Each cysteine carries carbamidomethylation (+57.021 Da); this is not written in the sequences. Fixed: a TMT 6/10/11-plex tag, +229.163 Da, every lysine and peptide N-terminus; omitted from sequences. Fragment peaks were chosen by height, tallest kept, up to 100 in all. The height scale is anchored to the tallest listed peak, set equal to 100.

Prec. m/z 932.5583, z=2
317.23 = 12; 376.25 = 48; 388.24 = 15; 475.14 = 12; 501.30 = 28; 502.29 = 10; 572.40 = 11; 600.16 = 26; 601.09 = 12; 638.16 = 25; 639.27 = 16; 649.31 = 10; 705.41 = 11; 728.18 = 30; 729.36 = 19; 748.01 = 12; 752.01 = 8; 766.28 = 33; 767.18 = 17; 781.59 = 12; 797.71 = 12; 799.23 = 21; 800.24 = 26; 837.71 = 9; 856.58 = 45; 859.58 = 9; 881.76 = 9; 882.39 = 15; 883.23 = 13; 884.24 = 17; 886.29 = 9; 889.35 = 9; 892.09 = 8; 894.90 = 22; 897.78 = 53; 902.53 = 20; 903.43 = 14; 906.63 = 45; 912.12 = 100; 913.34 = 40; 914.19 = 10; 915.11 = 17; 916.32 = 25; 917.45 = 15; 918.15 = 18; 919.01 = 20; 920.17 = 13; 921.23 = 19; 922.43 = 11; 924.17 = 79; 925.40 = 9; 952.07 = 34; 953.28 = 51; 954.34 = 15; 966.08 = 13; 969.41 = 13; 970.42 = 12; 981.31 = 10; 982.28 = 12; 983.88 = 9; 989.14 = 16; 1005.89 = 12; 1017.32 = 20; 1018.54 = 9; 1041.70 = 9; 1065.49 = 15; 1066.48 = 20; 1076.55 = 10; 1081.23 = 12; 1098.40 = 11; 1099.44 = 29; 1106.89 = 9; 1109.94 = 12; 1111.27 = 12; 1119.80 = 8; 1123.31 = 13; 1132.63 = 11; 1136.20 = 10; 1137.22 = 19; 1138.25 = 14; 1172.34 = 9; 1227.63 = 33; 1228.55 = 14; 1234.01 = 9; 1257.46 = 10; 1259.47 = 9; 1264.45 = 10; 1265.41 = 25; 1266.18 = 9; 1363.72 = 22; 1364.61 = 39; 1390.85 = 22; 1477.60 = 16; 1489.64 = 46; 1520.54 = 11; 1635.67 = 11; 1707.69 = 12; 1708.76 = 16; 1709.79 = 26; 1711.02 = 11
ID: SAIVQALWQYVK (near certain, 99%)
Formula: C83[13C]8H144N18[15N]2O21
Calculated mass: 1863.1024 Da
Bond coverage: 9 of 11
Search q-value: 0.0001
Observed mass: 1863.102 Da
Assignments:
376.25 → y1
475.14 → y2
501.30 → b3
502.29 → b3 M+1
600.16 → b4
601.09 → b4 M+1
638.16 → y3
728.18 → b5
766.28 → y4
767.18 → y4 M+1
799.23 → b6
912.12 → b7
924.17 → p-NH3++
952.07 → y5
1065.49 → y6
1098.40 → b8
1264.45 → y8
1363.72 → y9

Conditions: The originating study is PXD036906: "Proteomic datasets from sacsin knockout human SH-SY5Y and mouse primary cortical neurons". Source species: Mus musculus. Protease used: trypsin. Fragmentation used: CID. Fragment tolerance: 0.5 m/z.